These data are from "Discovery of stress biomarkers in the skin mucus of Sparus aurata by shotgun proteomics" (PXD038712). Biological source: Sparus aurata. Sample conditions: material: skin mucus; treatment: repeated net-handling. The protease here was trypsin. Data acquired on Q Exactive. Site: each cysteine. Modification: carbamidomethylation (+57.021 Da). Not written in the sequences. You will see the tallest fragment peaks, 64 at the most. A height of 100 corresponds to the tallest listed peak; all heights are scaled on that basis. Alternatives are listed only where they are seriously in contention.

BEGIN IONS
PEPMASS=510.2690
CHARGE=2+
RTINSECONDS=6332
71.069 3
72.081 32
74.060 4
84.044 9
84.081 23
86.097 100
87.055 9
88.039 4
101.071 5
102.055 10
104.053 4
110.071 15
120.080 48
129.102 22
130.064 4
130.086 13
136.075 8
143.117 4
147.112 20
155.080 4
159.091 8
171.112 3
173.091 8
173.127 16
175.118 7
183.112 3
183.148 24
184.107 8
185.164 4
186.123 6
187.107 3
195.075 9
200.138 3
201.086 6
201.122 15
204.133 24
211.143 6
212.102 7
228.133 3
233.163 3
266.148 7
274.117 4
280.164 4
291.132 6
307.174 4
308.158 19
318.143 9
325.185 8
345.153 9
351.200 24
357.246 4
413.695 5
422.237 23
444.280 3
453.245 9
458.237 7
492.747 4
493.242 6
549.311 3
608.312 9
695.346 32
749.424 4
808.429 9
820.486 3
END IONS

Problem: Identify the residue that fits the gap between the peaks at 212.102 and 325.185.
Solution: Gap of 113.083 observed, consistent with residue mass 113.084 for leucine or isoleucine (L/I).

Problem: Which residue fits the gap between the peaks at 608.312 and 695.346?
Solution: The match is serine (S): gap 87.034, residue mass 87.032.

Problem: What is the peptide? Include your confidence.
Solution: NPISWAFGK - 99%

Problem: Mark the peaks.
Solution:
| m/z | ion |
|---|---|
| 84.08 | imm K-17 |
| 86.10 | imm L/I |
| 87.06 | a1 |
| 120.08 | imm F |
| 129.10 | y1-18 |
| 130.09 | y1-17 |
| 147.11 | y1 |
| 159.09 | imm W |
| 173.13 | IS-28 internal |
| 183.11 | IS-18 internal |
| 183.15 | PI-28 internal |
| 184.11 | a2 |
| 186.12 | y2-18 |
| 187.11 | y2-17 |
| 195.08 | b2-17 |
| 201.12 | IS internal |
| 204.13 | y2 |
| 211.14 | PI internal |
| 212.10 | b2 |
| 274.12 | SW internal |
| 307.17 | b3-18 |
| 308.16 | b3-17 |
| 325.19 | b3 |
| 345.15 | SWA internal |
| 351.20 | y3 |
| 422.24 | y4 |
| 453.25 | y8(2+) |
| 458.24 | ISWA internal |
| 608.31 | y5 |
| 695.35 | y6 |
| 808.43 | y7 |

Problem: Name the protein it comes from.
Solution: B30.2/SPRY domain-containing protein (A0A671Y2X4), residues 621 to 629; it is shared, with other genes numbering 1.

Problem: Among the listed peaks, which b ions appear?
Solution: b2 and b3.